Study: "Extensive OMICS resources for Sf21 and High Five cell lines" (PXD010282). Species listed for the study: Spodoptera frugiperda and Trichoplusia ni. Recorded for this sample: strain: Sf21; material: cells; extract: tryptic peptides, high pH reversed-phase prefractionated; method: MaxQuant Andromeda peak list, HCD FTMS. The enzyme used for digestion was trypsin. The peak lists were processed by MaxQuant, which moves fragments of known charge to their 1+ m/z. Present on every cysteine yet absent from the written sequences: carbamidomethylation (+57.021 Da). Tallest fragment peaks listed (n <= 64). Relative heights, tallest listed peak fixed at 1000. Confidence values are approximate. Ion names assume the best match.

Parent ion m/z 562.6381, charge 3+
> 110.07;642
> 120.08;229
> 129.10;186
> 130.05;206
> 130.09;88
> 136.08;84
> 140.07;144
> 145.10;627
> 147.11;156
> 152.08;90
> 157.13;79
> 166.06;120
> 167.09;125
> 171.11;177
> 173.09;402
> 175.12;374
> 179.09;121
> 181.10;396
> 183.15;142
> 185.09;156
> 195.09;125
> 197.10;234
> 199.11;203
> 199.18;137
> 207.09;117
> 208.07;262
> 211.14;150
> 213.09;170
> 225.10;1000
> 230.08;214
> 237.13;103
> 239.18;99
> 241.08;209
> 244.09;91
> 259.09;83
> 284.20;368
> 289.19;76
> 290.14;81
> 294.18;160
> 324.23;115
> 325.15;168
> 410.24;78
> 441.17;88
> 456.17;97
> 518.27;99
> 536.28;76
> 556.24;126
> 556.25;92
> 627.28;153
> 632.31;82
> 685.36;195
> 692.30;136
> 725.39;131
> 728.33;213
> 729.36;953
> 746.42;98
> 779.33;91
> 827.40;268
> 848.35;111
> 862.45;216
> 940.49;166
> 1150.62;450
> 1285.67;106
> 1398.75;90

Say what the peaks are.
y1 +R 175.12
y2 +D 290.14
y4 +HE 556.25
y5 +A 627.28
y6 +T 728.33
y7 +V 827.40
y8 +L 940.49
y10 +PL 1150.62
b2 +SH 225.10
b5 +PTL 536.28
b7 +PL 746.42
b2-H2O 207.09
b5-H2O 518.27
a2 197.10
int. LPL 324.23
immonium H 110.07

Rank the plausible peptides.
SHPTLPLLVTAHEDR - very strong, 99%

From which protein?
SFRICE_002609 (LOC118265212, A0A2H1VCR1, Spodoptera frugiperda), residues 574 to 588.

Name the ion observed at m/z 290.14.
m/z 290.14 is assigned as y2, that is, the last 2 residues (DR), charge 1+.

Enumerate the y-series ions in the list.
y1, y2, y4, y5, y6, y7, y8 and y10.